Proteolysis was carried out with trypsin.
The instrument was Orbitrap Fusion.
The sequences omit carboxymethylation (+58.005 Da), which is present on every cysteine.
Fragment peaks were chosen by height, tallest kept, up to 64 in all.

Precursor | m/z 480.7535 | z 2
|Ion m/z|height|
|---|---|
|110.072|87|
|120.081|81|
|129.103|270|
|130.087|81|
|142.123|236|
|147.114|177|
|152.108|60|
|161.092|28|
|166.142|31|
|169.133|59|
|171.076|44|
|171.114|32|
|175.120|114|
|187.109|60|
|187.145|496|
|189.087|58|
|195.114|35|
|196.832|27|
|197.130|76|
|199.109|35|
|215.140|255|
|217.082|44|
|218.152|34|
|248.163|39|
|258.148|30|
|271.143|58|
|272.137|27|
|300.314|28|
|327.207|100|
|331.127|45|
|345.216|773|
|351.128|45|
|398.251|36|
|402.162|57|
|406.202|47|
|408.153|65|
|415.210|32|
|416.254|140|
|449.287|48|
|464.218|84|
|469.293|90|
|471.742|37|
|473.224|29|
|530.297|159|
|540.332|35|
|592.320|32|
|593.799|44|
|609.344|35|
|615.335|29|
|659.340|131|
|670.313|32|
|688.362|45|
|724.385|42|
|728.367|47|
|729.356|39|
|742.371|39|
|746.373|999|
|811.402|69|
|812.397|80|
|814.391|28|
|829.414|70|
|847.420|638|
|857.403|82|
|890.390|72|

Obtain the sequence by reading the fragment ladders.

For precursor m/z 480.7535 and charge 2+: neutral mass 959.492 Da.

y ions read from the C-terminal end; the starting point is water plus a proton (19.018):
y1 147.114: +128.096 = K
y2 248.163: +101.049 = T
y3 345.216: +97.053 = P
y4 416.254: +71.038 = A
y5 530.297: +114.043 = N
y6 659.340: +129.043 = E
y7 746.373: +87.033 = S
y8 847.420: +101.047 = T
Final y -> MH+: 113.08 = L/I

This spectrum was matched to ITSENAPTK, which has a computed mass of 959.492 Da. The masses do not tell L from I, so that choice is not read from the ladders.

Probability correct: 0.99
Fragment assignments:
y7: 746.373
y3: 345.216
y8: 847.420
a2: 187.145
y1-H2O: 129.103
b2: 215.140
y1: 147.114
y5: 530.297
y4: 416.254
y6: 659.340
y3-H2O: 327.207
y1-NH3: 130.087
b2-H2O: 197.130
y8-H2O: 829.414
TS internal: 189.087
SENA internal: 402.162
y7-H2O: 728.367
SEN internal: 331.127
SE internal: 217.082
TS-H2O internal: 171.076
y2: 248.163
PT internal: 199.109
PT-CO internal: 171.114
y8-H2O 2+: 415.210
TS-CO internal: 161.092